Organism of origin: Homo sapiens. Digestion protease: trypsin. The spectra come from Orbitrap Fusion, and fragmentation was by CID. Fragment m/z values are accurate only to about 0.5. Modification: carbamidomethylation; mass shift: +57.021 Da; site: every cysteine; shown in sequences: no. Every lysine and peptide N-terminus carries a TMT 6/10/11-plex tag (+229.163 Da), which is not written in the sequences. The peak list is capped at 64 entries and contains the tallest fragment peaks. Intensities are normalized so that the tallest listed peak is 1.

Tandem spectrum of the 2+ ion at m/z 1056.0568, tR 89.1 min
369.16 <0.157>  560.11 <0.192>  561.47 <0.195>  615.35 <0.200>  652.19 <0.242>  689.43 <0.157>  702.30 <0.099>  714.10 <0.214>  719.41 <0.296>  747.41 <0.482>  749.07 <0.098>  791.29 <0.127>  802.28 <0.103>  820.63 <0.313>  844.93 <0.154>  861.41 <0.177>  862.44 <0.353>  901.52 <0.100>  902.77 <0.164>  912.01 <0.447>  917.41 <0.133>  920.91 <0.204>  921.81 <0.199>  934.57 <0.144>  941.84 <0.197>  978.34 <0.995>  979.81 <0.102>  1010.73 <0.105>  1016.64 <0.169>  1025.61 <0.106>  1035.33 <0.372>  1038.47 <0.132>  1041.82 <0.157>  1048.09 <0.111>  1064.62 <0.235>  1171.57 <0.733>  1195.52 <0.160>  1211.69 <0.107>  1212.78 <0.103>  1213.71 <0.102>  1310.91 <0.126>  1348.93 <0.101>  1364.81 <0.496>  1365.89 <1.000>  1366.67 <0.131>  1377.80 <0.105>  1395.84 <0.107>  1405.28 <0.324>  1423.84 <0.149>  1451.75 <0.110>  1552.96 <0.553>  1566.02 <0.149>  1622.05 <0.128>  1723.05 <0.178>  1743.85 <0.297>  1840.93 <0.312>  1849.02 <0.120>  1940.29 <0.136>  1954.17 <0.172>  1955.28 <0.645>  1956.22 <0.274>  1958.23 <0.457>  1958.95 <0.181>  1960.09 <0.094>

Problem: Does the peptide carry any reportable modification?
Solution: The answer is no.

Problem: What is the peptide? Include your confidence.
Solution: CKPGFFNLESSNPR
Match probability: 0.99
Close rivals: none in contention

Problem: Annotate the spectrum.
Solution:
ion	m/z
y12	1364.81
b2	747.41
a2	719.41
y5	560.11
y13++	861.41
b6	1195.52
y3-NH3	369.16
y6	689.43
y7	802.28
b4	901.52

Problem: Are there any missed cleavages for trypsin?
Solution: Missed cleavages: none.

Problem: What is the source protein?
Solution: Laminin subunit gamma-1 (LAMC1, P11047), residues 477 to 490.